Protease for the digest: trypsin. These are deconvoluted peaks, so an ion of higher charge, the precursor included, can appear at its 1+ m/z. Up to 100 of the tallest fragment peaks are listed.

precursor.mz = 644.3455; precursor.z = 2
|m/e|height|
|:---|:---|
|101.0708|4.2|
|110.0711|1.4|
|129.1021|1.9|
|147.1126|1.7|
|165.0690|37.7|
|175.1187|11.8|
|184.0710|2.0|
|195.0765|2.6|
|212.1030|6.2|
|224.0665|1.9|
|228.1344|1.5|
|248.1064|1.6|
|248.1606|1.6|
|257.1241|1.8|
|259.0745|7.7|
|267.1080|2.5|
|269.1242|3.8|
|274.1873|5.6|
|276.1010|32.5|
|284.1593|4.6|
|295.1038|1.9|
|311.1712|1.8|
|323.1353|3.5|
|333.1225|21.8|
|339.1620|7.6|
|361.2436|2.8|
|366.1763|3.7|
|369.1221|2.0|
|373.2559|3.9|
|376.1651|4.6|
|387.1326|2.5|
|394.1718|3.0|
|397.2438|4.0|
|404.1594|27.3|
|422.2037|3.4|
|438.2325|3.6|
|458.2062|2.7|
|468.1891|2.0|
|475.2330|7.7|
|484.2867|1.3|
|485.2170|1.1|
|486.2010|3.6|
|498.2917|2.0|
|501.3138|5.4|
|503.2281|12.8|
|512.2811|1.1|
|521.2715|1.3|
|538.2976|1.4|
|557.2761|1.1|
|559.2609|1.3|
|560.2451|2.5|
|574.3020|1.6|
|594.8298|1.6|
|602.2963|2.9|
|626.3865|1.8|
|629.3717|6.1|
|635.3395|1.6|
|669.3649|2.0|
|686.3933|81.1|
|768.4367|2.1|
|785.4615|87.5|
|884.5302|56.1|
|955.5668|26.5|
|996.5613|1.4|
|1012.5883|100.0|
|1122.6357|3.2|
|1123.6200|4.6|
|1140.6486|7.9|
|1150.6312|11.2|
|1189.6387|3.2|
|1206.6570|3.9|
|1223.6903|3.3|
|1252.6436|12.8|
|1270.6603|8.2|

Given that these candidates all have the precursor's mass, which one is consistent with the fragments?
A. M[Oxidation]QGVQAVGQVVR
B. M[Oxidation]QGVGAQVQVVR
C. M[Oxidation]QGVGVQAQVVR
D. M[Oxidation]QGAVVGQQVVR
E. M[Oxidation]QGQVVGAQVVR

Option D, M[Oxidation]QGAVVGQQVVR. The b and y ion matches total 10 for A, 10 for B, 9 for C, 16 for D and 11 for E.

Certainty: 0.99
Annotation:
175.1187,y(1)
274.1873,y(2)
373.2559,y(3)
501.3138,y(4)
629.3717,y(5)
686.3933,y(6)
785.4615,y(7)
884.5302,y(8)
955.5668,y(9)
1012.5883,y(10)
1140.6486,y(11)
276.1010,b(2)
333.1225,b(3)
404.1594,b(4)
503.2281,b(5)
602.2963,b(6)
484.2867,y(4)-NH3
669.3649,y(6)-NH3
768.4367,y(7)-NH3
1123.6200,y(11)-NH3
212.1030,b(2)-CH4SO
259.0745,b(2)-NH3
269.1242,b(3)-CH4SO
387.1326,b(4)-NH3
485.2170,b(5)-H2O
486.2010,b(5)-NH3
538.2976,b(6)-CH4SO
248.1064,a(2)
376.1651,a(4)
475.2330,a(5)
574.3020,a(6)
635.3395,parent-H2O++
228.1344,QV internal
257.1241,QQ internal
101.0708,Q immonium